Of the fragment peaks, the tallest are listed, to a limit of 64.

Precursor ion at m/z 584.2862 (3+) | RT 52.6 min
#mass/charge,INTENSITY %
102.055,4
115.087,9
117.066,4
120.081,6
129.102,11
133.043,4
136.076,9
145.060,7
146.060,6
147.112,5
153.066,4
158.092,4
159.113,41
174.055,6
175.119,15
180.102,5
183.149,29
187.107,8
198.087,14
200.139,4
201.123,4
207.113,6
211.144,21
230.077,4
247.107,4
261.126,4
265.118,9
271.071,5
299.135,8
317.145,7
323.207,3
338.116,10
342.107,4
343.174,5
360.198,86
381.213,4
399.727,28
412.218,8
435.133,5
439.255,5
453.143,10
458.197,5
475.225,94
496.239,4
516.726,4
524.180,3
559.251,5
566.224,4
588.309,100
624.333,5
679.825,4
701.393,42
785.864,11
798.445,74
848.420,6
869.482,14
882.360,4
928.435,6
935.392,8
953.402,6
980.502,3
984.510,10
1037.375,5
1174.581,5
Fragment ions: 175.12 -> y1 +R | 360.20 -> y4 +GGA | 475.23 -> y5 +D | 588.31 -> y6 +L | 701.39 -> y7 +L | 798.45 -> y8 +P | 399.73 -> y8^2 | 869.48 -> y9 +A | 984.51 -> y10 +D | 1174.58 -> y11 +W[Trp->Kynurenin] | 145.06 -> b2 +GS | 317.15 -> b4 +AT | 882.36 -> b8 | 953.40 -> b9 +A | 158.09 -> y1-NH3 | 343.17 -> y4-NH3 | 458.20 -> y5-NH3 | 198.09 -> b3-H2O | 299.14 -> b4-H2O | 412.22 -> b5-H2O | 559.25 -> b6-H2O | 935.39 -> b9-H2O | 117.07 -> a2 | 183.15 -> int. PL-CO | 211.14 -> int. PL | 230.08 -> int. DGG | 261.13 -> int. LM[Oxidation] | 338.12 -> int. M[Oxidation]W[Trp->Kynurenin] | 439.26 -> int. PLLD | 453.14 -> int. M[Oxidation]W[Trp->Kynurenin]D | 524.18 -> int. M[Oxidation]W[Trp->Kynurenin]DA | 566.22 -> int. LM[Oxidation]W[Trp->Kynurenin]D
ID: GSATLM[Oxidation]W[Trp->Kynurenin]DAPLLDGGAR
Reliability: 90%
Could also be: none close
Theoretical neutral mass: 1749.8356 Da | Mass error: +0.7 ppm | Intensity explained: 75% | Backbone bonds with an ion: 11 of 16 | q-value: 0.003 | Source protein: Titin (TTN, Q8WZ42) | Organism: Homo sapiens | Order not shown by the fragments: G1-S2, A3-T4, L5-M6, G14-A16

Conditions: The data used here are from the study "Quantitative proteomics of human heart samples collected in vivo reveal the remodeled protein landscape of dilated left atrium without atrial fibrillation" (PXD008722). This sample is of Homo sapiens origin. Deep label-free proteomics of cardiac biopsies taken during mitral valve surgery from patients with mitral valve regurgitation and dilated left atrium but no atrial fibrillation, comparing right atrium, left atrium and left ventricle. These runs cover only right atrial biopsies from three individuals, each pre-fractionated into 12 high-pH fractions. Sample details: material: right atrium biopsy; clinical group: mitral valve regurgitation; fraction: 1. The peptides come from proteins digested with trypsin. Spectra from Q Exactive, fragmentation method HCD.